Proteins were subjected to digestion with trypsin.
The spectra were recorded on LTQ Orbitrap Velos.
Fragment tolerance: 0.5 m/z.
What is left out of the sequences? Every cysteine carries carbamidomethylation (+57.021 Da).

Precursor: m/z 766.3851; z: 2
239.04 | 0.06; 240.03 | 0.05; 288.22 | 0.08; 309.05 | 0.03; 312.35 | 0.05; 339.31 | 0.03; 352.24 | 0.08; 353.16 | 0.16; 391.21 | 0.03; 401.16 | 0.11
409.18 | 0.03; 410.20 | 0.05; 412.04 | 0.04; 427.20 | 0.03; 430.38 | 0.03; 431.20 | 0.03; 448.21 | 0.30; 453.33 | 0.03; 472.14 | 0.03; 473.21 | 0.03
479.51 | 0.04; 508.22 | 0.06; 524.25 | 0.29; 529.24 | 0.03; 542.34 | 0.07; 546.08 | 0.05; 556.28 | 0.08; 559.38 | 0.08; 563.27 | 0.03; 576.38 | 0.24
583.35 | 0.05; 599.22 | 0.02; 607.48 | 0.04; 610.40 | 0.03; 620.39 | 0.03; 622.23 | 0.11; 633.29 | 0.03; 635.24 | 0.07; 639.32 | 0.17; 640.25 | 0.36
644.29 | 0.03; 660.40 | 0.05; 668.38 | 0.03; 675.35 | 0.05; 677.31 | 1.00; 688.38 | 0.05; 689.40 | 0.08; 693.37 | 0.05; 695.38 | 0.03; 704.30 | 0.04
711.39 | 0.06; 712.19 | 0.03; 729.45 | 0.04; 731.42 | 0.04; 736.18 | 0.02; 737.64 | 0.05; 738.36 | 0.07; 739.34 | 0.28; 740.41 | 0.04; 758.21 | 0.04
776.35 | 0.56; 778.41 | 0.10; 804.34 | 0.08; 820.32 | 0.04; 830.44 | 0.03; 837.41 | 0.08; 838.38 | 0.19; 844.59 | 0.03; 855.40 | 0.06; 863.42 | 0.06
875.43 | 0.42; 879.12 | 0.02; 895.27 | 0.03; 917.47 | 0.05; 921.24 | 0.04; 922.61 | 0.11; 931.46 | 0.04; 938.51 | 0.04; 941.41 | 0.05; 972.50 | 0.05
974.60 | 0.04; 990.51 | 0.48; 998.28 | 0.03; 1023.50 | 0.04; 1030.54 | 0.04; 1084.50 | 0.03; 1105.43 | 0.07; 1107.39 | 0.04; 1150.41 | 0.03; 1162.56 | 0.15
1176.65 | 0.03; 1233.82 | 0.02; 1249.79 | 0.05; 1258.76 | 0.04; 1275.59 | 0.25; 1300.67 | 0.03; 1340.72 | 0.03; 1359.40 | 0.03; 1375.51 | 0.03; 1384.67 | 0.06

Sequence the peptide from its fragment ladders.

The neutral mass calculated from the precursor m/z 766.3851 and charge 2+ is 1530.756 Da.

y series from the C-terminal end, starting value H2O + H+ (19.018):
y2 288.22: +269.20 = possibly L/I + R
y3 448.21: +159.99 = C(+57.02)
y4 576.38: +128.17 = K/Q
y5 677.31: +100.93 = T
y6 776.35: +99.04 = V
y7 875.43: +99.08 = V
y8 990.51: +115.08 = D
y9 1105.43: +114.92 = D
y10 1162.56: +57.13 = G
y11 1275.59: +113.03 = L/I
The gap from the last y ion to the whole peptide (MH+) is 256.17, which corresponds to possibly K/Q + K/Q

The b-ion series, read from the N-terminus, with a start of 1.007 (one proton):
b? 427.20: +426.19 = a gap (residues unknown)
b? 542.34: +115.14 = D
b? 855.40: +313.06 = a gap (residues unknown)
b? 1084.50: +229.10 = possibly D + N, or K/Q + T
Final b -> MH+ less water: 429.25 = a gap (residues unknown)

From these steps alone: <gap 256.17>LGDDVVT(K/Q)C<gap 269.20>. Each L may be isoleucine.

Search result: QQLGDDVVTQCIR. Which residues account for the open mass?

Gap 256.17 -> QQ (256.117)
Gap 269.20 -> IR (269.185)
The whole peptide comes to 1530.746 Da, against 1530.756 measured.

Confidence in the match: very high, 99%
Fragment annotation: 288.22 -> y2+, 448.21 -> y3+, 576.38 -> y4+, 677.31 -> y5+, 776.35 -> y6+, 875.43 -> y7+, 990.51 -> y8+, 1105.43 -> y9+, 1162.56 -> y10+, 1275.59 -> y11+, 427.20 -> b4+, 542.34 -> b5+, 855.40 -> b8+, 1084.50 -> b10+, 431.20 -> y3-NH3+, 972.50 -> y8-H2O+, 239.04 -> b2-H2O+, 352.24 -> b3-H2O+, 353.16 -> b3-NH3+, 409.18 -> b4-H2O+, 410.20 -> b4-NH3+, 524.25 -> b5-H2O+, 639.32 -> b6-H2O+, 640.25 -> b6-NH3+, 738.36 -> b7-H2O+, 739.34 -> b7-NH3+, 837.41 -> b8-H2O+, 838.38 -> b8-NH3+, 938.51 -> b9-H2O+, 740.41 -> b7-NH3+ M+1